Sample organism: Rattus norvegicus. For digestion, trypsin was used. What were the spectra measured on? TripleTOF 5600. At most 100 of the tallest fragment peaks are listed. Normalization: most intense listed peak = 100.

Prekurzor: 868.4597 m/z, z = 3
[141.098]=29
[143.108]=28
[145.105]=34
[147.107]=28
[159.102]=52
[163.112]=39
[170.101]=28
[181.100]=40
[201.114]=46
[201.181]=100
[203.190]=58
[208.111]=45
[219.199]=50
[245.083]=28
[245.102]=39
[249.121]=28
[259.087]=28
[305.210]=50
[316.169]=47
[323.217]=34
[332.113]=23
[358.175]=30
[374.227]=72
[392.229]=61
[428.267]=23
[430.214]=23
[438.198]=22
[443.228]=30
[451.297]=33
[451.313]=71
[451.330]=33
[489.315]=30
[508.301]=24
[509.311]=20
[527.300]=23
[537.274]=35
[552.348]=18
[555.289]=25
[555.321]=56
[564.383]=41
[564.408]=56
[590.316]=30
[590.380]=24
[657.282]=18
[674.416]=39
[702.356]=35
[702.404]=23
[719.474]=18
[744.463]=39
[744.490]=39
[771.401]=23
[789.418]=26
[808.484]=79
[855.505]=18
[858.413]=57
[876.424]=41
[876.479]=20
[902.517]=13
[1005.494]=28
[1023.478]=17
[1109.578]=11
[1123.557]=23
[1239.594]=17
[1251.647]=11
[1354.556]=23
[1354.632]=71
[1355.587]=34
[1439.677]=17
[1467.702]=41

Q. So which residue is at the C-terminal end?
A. Lysine, i.e. K.

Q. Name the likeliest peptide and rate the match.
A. [iTRAQ8plex]-SYFSSFTDDIISQPM[Oxidation]LK[iTRAQ8plex] - 98%

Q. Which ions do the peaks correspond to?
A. 451.313 [y1], 564.408 [y2], 808.484 [y4], 555.321 [b2], 789.418 [b4], 876.424 [b5], 1239.594 [b8], 1354.632 [b9], 1467.702 [b10], 771.401 [b4-H2O], 858.413 [b5-H2O], 1005.494 [b6-H2O], 332.113 [int TDD]

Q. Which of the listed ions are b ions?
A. b2, b4, b5, b8, b9 and b10.